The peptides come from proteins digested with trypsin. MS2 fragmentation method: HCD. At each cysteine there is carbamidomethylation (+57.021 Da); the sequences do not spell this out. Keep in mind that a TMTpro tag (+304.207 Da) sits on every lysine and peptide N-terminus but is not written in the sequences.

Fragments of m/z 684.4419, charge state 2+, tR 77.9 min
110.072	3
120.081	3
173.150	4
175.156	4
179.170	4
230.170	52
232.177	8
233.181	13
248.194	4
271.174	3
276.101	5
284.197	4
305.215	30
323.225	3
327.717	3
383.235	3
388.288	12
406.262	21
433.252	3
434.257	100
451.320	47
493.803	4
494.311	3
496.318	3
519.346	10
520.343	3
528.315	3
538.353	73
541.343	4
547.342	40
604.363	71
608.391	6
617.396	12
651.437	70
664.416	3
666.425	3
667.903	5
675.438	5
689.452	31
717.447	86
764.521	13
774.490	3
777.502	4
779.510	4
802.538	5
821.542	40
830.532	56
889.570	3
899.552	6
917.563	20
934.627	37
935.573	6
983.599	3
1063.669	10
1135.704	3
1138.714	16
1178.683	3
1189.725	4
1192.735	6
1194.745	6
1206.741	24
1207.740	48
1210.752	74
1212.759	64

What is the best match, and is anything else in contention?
{"ELGILSK": "99%"}

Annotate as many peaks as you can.
451.320 (y1), 538.353 (y2), 651.437 (y3), 764.521 (y4), 821.542 (y5), 934.627 (y6), 434.257 (b1), 547.342 (b2), 604.363 (b3), 717.447 (b4), 830.532 (b5), 917.563 (b6), 520.343 (y2-H2O), 899.552 (b6-H2O), 406.262 (a1), 519.346 (a2), 689.452 (a4), 802.538 (a5), 889.570 (a6), 675.438 (precursor-H2O^2+), 284.197 (internal LGI), 305.215 (cleaved tag)

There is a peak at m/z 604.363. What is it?
The peak at m/z 604.363 is the ion b3, which here means the first 3 residues (ELG), charge 1+.

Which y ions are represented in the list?
y1, y2, y3, y4, y5 and y6.

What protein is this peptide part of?
Small subunit processome component 20 homolog (UTP20, O75691, Homo sapiens), residues 1332 to 1338.